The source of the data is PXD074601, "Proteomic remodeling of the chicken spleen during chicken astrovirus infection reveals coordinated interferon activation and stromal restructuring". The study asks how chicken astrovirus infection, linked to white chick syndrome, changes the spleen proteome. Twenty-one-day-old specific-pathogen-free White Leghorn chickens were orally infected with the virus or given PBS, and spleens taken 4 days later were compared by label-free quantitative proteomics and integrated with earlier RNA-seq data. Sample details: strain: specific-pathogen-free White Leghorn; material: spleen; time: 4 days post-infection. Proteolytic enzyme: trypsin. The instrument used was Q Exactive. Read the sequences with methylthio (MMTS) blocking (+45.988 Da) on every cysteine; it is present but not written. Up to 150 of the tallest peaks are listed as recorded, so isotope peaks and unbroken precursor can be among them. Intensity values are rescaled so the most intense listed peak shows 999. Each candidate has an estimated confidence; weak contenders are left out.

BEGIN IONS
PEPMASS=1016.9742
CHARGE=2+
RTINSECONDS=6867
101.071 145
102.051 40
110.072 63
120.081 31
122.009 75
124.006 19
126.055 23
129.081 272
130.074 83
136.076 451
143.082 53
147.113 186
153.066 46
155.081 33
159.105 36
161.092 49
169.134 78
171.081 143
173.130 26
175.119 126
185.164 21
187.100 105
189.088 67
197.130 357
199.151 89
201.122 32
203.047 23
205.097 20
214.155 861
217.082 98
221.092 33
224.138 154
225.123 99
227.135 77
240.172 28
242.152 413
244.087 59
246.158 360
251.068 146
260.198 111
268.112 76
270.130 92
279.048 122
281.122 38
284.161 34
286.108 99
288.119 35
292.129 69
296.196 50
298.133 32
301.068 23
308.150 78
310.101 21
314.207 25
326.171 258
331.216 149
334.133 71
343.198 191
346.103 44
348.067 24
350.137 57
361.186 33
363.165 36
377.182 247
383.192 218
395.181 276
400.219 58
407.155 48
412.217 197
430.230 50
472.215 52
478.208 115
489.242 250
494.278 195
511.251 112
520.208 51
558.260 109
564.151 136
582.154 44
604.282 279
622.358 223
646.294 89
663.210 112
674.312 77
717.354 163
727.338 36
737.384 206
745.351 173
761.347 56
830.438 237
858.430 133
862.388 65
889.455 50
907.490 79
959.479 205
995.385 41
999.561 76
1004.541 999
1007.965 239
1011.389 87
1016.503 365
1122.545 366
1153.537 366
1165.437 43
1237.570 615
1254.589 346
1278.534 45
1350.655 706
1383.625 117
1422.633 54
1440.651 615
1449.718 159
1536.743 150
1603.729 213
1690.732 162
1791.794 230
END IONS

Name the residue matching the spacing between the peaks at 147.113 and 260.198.
gap=113.085; residue=leucine or isoleucine (L/I); residue mass=113.084

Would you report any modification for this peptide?
None to report.

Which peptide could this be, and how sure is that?
QITSYGETCPGLDQYAIK
Posterior probability: 0.99
Other candidates: n/a

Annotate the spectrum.
101.071 (a1), 136.076 (Imm-Y), 147.113 (y1), 155.081 (PG internal), 161.092 (TS-CO internal), 189.088 (TS internal), 214.155 (a2), 221.092 (YG internal), 224.138 (b2-H2O), 225.123 (b2-NH3), 242.152 (b2), 260.198 (y2), 288.119 (GET internal), 292.129 (QY internal), 314.207 (y3-NH3), 326.171 (b3-NH3), 343.198 (b3), 350.137 (YGE internal), 363.165 (QYA internal), 383.192 (PGLD internal), 407.155 (DQY internal), 412.217 (b4-H2O), 430.230 (b4), 511.251 (PGLDQ internal), 622.358 (y5), 674.312 (PGLDQY internal), 737.384 (y6), 761.347 (b7-H2O), 862.388 (b8-H2O), 907.490 (y8), 1004.541 (y9), 1007.965 (p-H2O++), 1011.389 (b9-H2O), 1153.537 (y10), 1237.570 (y11-NH3), 1254.589 (y11), 1383.625 (y12), 1422.633 (y13-H2O), 1440.651 (y13), 1603.729 (y14), 1690.732 (y15), 1791.794 (y16)
Likely interfering peptide: CEDTSVIDYELIDQDAR/2 at m/z 1015.94, with 175.119 (y1), 246.158 (y2), 279.048 (b2), 361.186 (y3), 489.242 (y4), 582.154 (b5), 717.354 (y6), 830.438 (y7), 959.479 (y8), 1122.545 (y9), 1350.655 (y11), 1449.718 (y12)